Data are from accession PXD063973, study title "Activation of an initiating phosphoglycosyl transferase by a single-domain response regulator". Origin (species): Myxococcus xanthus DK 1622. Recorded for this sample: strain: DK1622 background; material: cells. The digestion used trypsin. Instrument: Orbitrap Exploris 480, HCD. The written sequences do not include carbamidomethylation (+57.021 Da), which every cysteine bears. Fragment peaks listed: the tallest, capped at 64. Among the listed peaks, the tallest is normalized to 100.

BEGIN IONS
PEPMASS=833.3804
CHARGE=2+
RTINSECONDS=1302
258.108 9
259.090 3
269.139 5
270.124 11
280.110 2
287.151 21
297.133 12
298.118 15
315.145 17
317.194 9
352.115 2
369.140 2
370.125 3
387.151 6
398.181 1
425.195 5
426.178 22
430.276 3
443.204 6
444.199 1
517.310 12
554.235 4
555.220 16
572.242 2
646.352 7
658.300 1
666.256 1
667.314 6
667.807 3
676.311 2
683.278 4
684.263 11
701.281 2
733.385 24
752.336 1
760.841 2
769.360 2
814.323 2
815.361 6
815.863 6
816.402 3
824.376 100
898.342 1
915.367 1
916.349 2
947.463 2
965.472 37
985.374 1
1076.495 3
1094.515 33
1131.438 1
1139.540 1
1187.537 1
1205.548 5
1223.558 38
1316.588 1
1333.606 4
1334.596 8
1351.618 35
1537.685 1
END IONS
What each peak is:
y3 +AAR 317.194
y4 +L 430.276
y5 +S 517.310
y6 +E 646.352
y7 +S 733.385
y9 +MT 965.472
y10 +E 1094.515
y11 +E 1223.558
y12 +Q 1351.618
y12²⁺ 676.311
y13 +W 1537.685
b2 +QW 315.145
b3 +Q 443.204
b4 +E 572.242
y9-H2O 947.463
y10-H2O 1076.495
y11-H2O 1205.548
y12-H2O 1333.606
y12-NH3 1334.596
y13-NH3²⁺ 760.841
b2-H2O 297.133
b2-NH3 298.118
b3-H2O 425.195
b3-NH3 426.178
b4-H2O 554.235
b4-NH3 555.220
b5-H2O 683.278
b5-NH3 684.263
b6-H2O 814.323
b7-H2O 915.367
b7-NH3 916.349
b9-H2O 1131.438
a2 287.151
precursor-H2O²⁺ 824.376
QE internal 258.108
EE internal 259.090
QEE-H2O internal 369.140
QEE internal 387.151
Top candidate: QWQEEMTSESLAAR (secure)
Modifications: none | Chemical formula: C69H108N20O26S | Precursor error: -0.1 ppm | Explained intensity: 88% | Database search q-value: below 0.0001 | Protein's organism: Myxococcus xanthus | Precursor neutral mass: 1664.746 Da